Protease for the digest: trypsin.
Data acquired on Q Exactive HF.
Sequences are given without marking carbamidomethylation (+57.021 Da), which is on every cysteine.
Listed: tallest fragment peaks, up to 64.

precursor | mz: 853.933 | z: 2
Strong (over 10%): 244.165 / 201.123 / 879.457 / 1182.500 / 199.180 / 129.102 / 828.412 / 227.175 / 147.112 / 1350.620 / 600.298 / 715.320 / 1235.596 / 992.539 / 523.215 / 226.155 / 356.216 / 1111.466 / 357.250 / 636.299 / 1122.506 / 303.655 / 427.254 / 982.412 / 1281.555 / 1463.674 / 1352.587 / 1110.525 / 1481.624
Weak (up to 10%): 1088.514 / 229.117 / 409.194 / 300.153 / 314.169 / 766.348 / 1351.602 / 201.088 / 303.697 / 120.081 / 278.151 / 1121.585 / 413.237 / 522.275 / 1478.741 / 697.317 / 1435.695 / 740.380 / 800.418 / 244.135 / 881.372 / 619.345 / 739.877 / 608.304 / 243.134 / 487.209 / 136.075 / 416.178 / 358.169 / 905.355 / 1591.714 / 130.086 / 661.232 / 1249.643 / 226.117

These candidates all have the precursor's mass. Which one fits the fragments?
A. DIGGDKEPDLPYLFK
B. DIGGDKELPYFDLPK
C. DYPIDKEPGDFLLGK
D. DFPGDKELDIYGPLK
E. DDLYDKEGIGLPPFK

DIGGDKELPYFDLPK, listed as B. b and y ions matched in the spectrum: 8 for A, 16 for B, 1 for C, 3 for D and 1 for E.

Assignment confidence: confident
Fragment matches: 244.165: y2 | 201.123: a2 | 879.457: y7 | 129.102: y1-H2O | 828.412: b8 | 147.112: y1 | 1350.620: b12 | 715.320: b7 | 1235.596: b11 | 992.539: y8 | 523.215: PYFD internal | 226.155: y2-H2O | 357.250: y3 | 636.299: PYFDL internal | 1088.514: b10 | 229.117: b2 | 120.081: Imm-F | 1121.585: y9 | 1478.741: y13 | 697.317: b7-H2O | 740.380: y13++ iso1 | 800.418: a8 | 619.345: y5 | 739.877: y13++ | 243.134: EL internal | 136.075: Imm-Y | 358.169: b7++ | 130.086: y1-NH3